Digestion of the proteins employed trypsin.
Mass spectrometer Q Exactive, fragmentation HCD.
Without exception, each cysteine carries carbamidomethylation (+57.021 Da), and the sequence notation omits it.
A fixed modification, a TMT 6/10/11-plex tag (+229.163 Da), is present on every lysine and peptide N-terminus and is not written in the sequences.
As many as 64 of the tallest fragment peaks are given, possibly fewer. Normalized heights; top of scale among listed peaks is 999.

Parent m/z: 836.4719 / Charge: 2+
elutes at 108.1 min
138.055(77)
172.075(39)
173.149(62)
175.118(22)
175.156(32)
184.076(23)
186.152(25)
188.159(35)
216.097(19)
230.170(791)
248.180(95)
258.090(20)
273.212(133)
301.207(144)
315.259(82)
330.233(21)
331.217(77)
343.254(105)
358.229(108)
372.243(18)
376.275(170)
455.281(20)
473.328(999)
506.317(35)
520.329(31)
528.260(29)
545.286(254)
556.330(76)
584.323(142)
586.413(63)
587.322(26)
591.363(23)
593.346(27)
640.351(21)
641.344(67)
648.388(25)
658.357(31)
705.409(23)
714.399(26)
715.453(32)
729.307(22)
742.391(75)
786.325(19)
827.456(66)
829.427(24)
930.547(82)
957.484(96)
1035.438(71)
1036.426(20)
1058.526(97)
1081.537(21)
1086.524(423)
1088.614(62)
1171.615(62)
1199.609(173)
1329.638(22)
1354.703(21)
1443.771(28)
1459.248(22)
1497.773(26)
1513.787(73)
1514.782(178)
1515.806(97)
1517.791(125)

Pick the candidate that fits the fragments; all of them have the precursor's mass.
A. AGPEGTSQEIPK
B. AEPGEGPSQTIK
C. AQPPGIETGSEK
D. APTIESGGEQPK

Candidate A.

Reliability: 0.99
Assigned peaks: {"376.28": "y1", "473.33": "y2", "586.41": "y3", "715.45": "y4", "930.55": "y6", "1088.61": "y8", "301.21": "b1", "358.23": "b2", "455.28": "b3", "584.32": "b4", "641.34": "b5", "742.39": "b6", "829.43": "b7", "957.48": "b8", "1086.52": "b9", "1199.61": "b10", "1354.70": "y11-NH3", "273.21": "a1", "330.23": "a2", "556.33": "a4", "714.40": "a6", "1058.53": "a9", "1171.62": "a10", "827.46": "parent-H2O^2+", "216.10": "int(SQ)", "230.17": "tag ion"}